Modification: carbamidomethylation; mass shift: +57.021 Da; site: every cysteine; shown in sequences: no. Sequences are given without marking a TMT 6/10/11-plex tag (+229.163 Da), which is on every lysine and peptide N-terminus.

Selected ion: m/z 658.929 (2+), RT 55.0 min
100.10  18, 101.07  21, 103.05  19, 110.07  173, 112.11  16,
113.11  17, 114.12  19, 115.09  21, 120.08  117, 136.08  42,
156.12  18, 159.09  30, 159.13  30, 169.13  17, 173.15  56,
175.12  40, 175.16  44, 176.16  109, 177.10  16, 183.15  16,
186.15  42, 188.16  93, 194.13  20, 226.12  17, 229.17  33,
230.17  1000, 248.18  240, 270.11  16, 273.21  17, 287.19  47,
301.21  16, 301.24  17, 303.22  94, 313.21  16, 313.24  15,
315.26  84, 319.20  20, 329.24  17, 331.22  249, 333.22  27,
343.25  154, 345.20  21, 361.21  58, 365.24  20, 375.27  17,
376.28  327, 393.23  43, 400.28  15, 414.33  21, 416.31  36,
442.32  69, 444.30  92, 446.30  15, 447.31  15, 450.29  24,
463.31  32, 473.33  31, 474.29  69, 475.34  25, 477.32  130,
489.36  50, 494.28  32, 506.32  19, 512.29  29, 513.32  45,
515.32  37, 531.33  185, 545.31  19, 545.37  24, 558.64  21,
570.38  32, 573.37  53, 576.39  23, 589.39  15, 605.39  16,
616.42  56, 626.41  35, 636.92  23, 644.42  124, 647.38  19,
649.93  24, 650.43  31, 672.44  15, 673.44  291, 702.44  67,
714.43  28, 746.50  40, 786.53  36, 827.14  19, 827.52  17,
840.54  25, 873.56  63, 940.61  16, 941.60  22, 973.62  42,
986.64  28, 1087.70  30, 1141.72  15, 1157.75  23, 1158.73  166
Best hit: TISLPVTK, probability 0.99
Monoisotopic mass: 1315.8481 Da
Bond coverage: 7 of 7
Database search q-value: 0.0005
Species: Oreochromis niloticus
Observed mass: 1315.843 Da
Fragment matches: 230.17 [intact tag], 303.22 [a1], 331.22 [b1], 376.28 [y1], 416.31 [a2], 444.30 [b2], 477.32 [y2], 513.32 [b3-H2O], 531.33 [b3], 576.39 [y3], 616.42 [a4], 626.41 [b4-H2O], 644.42 [b4], 649.93 [prec-H2O(2+)], 650.43 [prec-H2O(2+)+i], 673.44 [y4], 786.53 [y5], 840.54 [b6], 873.56 [y6], 986.64 [y7]

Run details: organism=Oreochromis niloticus niloticus. Sample conditions: fraction: 10. The proteins were cleaved with trypsin. Acquisition: HCD on Q Exactive.